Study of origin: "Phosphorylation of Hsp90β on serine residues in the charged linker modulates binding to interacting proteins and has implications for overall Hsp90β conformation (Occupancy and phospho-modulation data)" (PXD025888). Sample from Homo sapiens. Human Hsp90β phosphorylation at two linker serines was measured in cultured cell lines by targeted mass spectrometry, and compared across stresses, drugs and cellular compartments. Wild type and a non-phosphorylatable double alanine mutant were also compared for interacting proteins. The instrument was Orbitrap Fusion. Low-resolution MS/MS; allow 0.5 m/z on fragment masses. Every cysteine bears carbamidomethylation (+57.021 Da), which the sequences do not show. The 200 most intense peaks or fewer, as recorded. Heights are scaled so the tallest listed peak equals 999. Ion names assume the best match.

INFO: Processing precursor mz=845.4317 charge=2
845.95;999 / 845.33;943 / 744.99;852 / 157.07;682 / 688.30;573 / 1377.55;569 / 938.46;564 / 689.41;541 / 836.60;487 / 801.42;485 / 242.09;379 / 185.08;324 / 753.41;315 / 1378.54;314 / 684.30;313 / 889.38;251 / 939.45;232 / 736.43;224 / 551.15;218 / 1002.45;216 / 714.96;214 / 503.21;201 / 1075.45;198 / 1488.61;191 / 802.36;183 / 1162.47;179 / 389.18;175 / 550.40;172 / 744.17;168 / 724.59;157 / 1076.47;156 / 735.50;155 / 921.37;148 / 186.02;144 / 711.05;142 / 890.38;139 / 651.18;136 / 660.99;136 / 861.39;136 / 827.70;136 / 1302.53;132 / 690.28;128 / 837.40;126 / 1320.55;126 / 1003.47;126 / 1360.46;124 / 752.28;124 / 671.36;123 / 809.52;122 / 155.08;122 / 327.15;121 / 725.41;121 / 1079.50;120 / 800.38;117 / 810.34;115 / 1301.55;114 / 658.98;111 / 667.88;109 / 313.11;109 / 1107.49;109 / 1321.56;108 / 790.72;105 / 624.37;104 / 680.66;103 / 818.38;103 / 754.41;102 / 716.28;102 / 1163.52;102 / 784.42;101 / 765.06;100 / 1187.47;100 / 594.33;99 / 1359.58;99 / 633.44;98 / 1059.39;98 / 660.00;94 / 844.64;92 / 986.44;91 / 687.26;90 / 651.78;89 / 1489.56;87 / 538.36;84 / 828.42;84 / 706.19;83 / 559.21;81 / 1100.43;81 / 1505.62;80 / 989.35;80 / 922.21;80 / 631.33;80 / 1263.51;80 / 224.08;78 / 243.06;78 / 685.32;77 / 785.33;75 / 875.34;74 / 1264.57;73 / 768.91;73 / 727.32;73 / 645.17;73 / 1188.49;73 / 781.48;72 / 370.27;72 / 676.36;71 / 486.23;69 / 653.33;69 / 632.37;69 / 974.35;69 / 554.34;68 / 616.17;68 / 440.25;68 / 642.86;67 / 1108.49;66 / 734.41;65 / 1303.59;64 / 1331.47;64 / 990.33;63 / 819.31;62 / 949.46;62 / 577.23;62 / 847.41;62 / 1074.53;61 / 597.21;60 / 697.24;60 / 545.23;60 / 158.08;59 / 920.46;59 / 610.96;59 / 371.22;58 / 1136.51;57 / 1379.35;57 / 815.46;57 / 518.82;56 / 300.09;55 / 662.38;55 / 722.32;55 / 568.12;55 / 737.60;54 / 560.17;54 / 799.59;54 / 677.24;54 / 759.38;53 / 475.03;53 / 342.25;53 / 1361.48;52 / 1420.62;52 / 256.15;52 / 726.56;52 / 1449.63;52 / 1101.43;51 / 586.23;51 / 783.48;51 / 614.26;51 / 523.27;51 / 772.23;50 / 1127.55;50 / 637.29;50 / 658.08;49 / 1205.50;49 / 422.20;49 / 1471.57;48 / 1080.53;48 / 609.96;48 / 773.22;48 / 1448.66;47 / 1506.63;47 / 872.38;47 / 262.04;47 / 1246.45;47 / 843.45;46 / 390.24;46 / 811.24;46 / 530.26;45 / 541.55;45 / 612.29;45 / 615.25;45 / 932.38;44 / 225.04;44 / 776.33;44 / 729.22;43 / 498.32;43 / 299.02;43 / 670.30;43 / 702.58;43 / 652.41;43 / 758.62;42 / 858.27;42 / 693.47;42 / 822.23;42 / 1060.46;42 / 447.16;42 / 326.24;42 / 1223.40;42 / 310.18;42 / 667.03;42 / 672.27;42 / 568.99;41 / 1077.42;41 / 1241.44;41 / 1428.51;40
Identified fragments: 155.08 (y1), 157.07 (a2), 185.08 (b2), 224.08 (y2-H2O), 242.09 (y2), 313.11 (b3), 342.25 (a4), 370.27 (b4), 389.18 (y3), 390.24 (y3 13C), 486.23 (y4-NH3), 503.21 (y4), 538.36 (y9++), 597.21 (b7-H2O), 614.26 (y5-NH3), 631.33 (y5), 660.99 (y12++), 670.30 (y6-H2O), 688.30 (y6), 752.28 (b8), 753.41 (y14++), 801.42 (y7), 802.36 (y7 13C), 836.60 (prec-H2O++), 872.38 (b9-NH3), 889.38 (b9), 890.38 (b9 13C), 920.46 (y8-H2O), 921.37 (y8-NH3), 922.21 (y8-NH3 13C), 938.46 (y8), 939.45 (y8 13C), 1002.45 (b10), 1003.47 (b10 13C), 1059.39 (b11), 1060.46 (b11 13C), 1075.45 (y9), 1076.47 (y9 13C), 1162.47 (y10), 1163.52 (y10 13C), 1187.47 (b12), 1188.49 (b12 13C), 1263.51 (y11), 1264.57 (y11 13C), 1301.55 (b13), 1320.55 (y12), 1321.56 (y12 13C), 1359.58 (y13-H2O), 1377.55 (y13), 1378.54 (y13 13C), 1420.62 (a14), 1448.66 (b14), 1449.63 (b14 13C), 1505.62 (y14), 1506.63 (y14 13C)
Sequences that fit:
#1 AIQGGTSHHLGQNFSK[+8.0142] | 0.99
Elemental formula: C66[13C]6H112N22[15N]2O23; Explained intensity: 40%; Cleavages seen: 14 of 15; From protein: Bifunctional glutamate/proline--tRNA ligase (EPRS1, P07814); Organism: Homo sapiens